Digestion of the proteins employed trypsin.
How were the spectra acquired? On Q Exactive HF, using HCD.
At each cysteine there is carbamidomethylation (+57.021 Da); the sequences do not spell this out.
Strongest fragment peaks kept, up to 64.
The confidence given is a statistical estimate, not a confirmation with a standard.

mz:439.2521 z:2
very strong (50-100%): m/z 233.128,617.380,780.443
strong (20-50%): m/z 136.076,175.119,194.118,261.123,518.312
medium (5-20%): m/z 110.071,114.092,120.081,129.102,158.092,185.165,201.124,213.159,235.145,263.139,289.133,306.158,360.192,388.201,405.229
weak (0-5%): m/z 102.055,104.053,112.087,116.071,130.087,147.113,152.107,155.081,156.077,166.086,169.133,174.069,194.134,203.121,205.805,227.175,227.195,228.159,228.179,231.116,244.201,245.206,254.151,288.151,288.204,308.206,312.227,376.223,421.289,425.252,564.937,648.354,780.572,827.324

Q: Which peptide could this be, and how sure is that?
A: PYVIVMR
Posterior probability: 0.99
Alternatives: none

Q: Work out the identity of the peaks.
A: {"175.12": "y1", "306.16": "y2", "405.23": "y3", "518.31": "y4", "617.38": "y5", "780.44": "y6", "261.12": "b2", "360.19": "b3", "158.09": "y1-NH3", "288.15": "y2-H2O", "289.13": "y2-NH3", "388.20": "y3-NH3", "233.13": "a2", "185.17": "VI-CO internal", "203.12": "VM-CO internal", "213.16": "VI internal", "231.12": "VM internal", "235.15": "YV-CO internal", "263.14": "YV internal", "312.23": "VIV internal", "376.22": "YVI internal", "104.05": "immonium M", "112.09": "immonium R-NH3", "136.08": "immonium Y"}

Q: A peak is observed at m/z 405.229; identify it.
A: The peak at m/z 405.229 is y3: the last 3 residues (VMR), charge 1+.

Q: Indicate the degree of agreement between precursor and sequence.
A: m/z calculated: 439.2518. Resulting error: +0.6 ppm.

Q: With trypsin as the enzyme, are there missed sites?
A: Zero.